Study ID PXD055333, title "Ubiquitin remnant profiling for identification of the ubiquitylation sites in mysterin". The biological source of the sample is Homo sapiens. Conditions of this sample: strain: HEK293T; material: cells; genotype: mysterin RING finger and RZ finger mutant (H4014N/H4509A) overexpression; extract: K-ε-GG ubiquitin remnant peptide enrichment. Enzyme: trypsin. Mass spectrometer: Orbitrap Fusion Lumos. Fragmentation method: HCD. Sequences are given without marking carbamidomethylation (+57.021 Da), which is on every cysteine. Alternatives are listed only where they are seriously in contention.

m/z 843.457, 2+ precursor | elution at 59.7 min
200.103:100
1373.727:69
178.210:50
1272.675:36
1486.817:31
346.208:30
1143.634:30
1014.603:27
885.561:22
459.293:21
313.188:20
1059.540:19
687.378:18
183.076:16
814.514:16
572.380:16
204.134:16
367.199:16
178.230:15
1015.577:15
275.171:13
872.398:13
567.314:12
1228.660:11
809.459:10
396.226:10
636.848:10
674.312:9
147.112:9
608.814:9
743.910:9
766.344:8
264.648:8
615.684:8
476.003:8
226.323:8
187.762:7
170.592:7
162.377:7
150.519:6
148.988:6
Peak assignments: 147.11 y1+; 275.17 y2+; 346.21 y3+; 459.29 y4+; 572.38 y5+; 814.51 y6+; 885.56 y7+; 1014.60 y8+; 1143.63 y9+; 1272.68 y10+; 636.85 y10++; 1373.73 y11+; 687.38 y11++; 1486.82 y12+; 743.91 y12++; 200.10 b2+; 313.19 b3+; 872.40 b8+; 183.08 b2-NH3+; 396.23 b4-H2O+
Peptide: AQITEEEAK(gg)LLAQK
Confidence: high
Next best: none found
Formula: C72H124N20O26 | Bonds covered: 12 of 13 | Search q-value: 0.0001 | Protein: Merlin (NF2, P35240) | Species: Homo sapiens